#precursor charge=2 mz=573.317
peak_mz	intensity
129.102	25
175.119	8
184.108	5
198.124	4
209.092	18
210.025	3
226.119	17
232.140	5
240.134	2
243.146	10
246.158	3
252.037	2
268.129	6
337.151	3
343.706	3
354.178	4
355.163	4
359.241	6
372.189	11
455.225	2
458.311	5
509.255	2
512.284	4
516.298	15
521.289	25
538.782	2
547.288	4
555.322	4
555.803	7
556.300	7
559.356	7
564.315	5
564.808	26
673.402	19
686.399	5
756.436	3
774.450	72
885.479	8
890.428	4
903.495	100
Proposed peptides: {"NKETNTVLAR": "secure"}
Modified residues: none
Chemical formula: C47H84N16O17
Cleavages seen: 9 of 9
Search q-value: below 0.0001
Protein match: RalBP1-associated Eps domain-containing protein 1 (REPS1, Q96D71)
Position in protein: 755-764
Organism: Homo sapiens
Precursor neutral mass: 1144.619 Da
Order not fixed by the main ion series: none
Explained peaks: 175.119 -> y1; 246.158 -> y2; 359.241 -> y3; 458.311 -> y4; 559.356 -> y5; 673.402 -> y6; 774.450 -> y7; 903.495 -> y8; 516.298 -> y9²⁺; 243.146 -> b2; 372.189 -> b3; 756.436 -> y7-H2O; 885.479 -> y8-H2O; 226.119 -> b2-NH3; 354.178 -> b3-H2O; 355.163 -> b3-NH3; 455.225 -> b4-H2O; 564.315 -> parent-H2O²⁺; 564.808 -> parent-NH3²⁺

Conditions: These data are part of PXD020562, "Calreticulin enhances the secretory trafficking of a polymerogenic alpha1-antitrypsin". Sample from Homo sapiens. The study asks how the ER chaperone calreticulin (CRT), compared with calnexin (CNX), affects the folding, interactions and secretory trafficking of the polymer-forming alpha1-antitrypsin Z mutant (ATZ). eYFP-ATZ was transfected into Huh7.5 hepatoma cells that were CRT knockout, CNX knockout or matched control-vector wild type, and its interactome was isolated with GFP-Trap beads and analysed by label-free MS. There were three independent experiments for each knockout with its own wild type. Experimental condition: strain: Huh7.5; material: hepatoma cells; treatment: transfected with eYFP-ATZ; extract: GFP-Trap pull-down of eYFP-ATZ. Peptides were generated by digestion with trypsin. Fragmentation | HCD.